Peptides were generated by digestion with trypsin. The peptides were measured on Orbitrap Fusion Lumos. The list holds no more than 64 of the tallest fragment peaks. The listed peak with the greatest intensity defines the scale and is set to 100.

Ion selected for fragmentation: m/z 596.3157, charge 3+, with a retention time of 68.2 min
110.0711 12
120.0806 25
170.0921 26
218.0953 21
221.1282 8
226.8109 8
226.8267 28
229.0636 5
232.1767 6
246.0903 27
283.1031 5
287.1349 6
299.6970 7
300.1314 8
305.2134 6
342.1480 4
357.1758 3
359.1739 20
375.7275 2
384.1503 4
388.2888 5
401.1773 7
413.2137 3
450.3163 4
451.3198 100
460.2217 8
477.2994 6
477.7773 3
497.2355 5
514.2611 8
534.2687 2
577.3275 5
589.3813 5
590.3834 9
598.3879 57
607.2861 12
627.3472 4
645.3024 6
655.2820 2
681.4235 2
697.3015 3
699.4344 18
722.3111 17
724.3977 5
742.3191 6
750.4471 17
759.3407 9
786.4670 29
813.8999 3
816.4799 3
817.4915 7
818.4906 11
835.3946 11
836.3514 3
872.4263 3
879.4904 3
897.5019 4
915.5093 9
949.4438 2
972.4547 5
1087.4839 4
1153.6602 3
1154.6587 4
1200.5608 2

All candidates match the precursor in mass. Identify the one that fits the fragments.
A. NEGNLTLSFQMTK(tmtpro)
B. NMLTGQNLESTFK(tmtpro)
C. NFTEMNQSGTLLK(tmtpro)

The answer is B, NMLTGQNLESTFK(tmtpro).

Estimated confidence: 99%
Annotation:
- 451.32: y1
- 598.39: y2
- 786.47: y4
- 246.09: b2
- 120.08: imm. F
- 218.10: a2
- 359.17: b3
- 699.43: y3
- 759.34: b7
- 915.51: y5
- 460.22: b4
- 300.13: int GQN
- 401.18: int TGQN
- 299.70: y2^2+
- 305.21: cleaved tag
- 287.13: int TGQ
- 742.32: b7-NH3
- 645.30: b6
- 229.06: b2-NH3
- 897.50: y5-H2O
- 342.15: b3-NH3
- 357.18: int NLE
- 413.21: int GQNL
- 872.43: b8
- 681.42: y3-H2O